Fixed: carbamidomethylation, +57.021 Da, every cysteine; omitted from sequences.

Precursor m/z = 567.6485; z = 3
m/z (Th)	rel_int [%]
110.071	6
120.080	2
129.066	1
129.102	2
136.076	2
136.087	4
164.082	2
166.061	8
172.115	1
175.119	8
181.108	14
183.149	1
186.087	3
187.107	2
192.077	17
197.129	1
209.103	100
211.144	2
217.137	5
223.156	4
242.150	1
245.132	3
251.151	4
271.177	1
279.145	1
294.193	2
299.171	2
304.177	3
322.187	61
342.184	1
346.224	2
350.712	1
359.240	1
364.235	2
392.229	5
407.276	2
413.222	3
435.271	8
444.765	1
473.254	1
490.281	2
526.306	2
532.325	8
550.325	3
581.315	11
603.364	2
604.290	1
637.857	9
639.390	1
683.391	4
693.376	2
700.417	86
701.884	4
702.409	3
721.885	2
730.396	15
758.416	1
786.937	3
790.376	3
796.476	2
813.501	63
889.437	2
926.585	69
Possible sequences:
1) GALGQIGSELTTELRR | probable
PTMs: none; Formula: C71H125N23O25; Explained intensity: 11%; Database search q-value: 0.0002; Measured neutral mass: 1699.924 Da; Termini: one end was not made by the enzyme; Order not fixed by the main ion series: G1-A2, G7-E9, L10-R15
Peak assignments:
y1 175.12
y7^2 444.77
y10^2 581.32
y11^2 637.86
y12^2 701.88
y13^2 730.40
y14^2 786.94
b2 129.07
b3 242.15
b4 299.17
y6-NH3 758.42
y12-NH3^2 693.38
y13-NH3^2 721.89
a4 271.18

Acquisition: Cleaved with trypsin. Precursors were fragmented using HCD; instrument: Orbitrap Exploris 480.